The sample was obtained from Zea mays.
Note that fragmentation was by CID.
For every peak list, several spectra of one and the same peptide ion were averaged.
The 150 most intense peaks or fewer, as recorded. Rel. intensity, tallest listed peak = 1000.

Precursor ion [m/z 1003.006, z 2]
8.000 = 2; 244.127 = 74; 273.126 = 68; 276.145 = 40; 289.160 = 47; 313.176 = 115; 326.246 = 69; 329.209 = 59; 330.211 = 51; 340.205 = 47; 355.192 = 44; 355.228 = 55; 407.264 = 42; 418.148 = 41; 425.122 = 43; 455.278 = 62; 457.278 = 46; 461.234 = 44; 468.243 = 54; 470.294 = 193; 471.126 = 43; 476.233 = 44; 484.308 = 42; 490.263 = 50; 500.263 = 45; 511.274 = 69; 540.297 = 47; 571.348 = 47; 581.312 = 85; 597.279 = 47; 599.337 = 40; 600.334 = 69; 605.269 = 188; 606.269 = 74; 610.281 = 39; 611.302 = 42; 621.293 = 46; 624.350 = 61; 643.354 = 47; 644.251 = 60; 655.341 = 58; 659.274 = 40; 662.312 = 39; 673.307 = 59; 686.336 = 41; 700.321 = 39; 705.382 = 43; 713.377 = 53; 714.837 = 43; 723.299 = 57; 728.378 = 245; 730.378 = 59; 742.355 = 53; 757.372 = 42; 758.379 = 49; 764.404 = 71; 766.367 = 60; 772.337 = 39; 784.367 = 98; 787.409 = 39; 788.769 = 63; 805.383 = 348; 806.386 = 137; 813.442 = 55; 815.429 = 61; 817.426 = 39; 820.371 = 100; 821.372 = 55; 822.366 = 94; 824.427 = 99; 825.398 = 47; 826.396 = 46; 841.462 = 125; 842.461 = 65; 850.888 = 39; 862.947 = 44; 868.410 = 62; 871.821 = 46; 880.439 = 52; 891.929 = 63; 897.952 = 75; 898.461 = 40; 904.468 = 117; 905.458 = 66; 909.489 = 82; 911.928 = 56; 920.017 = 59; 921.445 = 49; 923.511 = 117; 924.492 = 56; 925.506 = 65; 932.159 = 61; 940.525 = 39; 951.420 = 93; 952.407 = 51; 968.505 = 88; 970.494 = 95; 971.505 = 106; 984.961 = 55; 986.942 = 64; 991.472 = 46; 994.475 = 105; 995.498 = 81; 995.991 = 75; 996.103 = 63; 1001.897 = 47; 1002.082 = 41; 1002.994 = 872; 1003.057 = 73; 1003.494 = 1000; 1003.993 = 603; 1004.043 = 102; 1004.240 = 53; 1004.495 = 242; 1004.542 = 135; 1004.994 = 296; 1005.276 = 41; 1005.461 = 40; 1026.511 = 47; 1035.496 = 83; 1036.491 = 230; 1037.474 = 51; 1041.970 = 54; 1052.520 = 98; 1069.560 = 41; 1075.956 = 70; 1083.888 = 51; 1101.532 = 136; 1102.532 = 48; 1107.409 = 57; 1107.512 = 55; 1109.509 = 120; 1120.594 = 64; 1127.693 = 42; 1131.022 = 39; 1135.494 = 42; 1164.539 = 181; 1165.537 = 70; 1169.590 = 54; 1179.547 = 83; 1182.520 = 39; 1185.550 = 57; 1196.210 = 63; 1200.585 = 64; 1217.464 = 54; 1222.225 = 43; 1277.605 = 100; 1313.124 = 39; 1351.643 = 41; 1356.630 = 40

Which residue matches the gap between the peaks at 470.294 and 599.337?
The separation is 129.043, consistent with glutamate (E) at residue mass 129.043.

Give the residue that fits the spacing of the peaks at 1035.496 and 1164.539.
The gap equals 129.043 and corresponds to glutamate (E), which has a residue mass of 129.043.

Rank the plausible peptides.
1) VGSILEELEMVSIEEAEK (99%)

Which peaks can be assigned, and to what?
- y2, 276.145
- y4, 476.233
- y5, 605.269
- y7, 805.383
- y8, 904.468
- y9, 1035.496
- y10, 1164.539
- y11, 1277.605
- b3, 244.127
- b5, 470.294
- b6, 599.337
- b7, 728.378
- b8, 841.462
- b9, 970.494
- b10, 1101.532
- b11, 1200.585
- b6-H2O, 581.312
- a6, 571.348
- precursor-NH3++, 994.475
- precursor++, 1002.994
- y5 isotope, 606.269
- y7 isotope, 806.386
- b8 isotope, 842.461
- y8 isotope, 905.458
- b9 isotope, 971.505
- precursor++ isotope, 1003.494
- precursor++ 2nd isotope, 1003.993
- precursor++ 3rd isotope, 1004.495
- b10 isotope, 1102.532
- y10 isotope, 1165.537

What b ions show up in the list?
b3, b5, b6, b7, b8, b9, b10 and b11.

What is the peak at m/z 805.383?
That's y7 at m/z 805.383, in other words the last 7 residues (SIEEAEK), charge 1+.

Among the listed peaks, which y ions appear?
y2, y4, y5, y7, y8, y9, y10 and y11.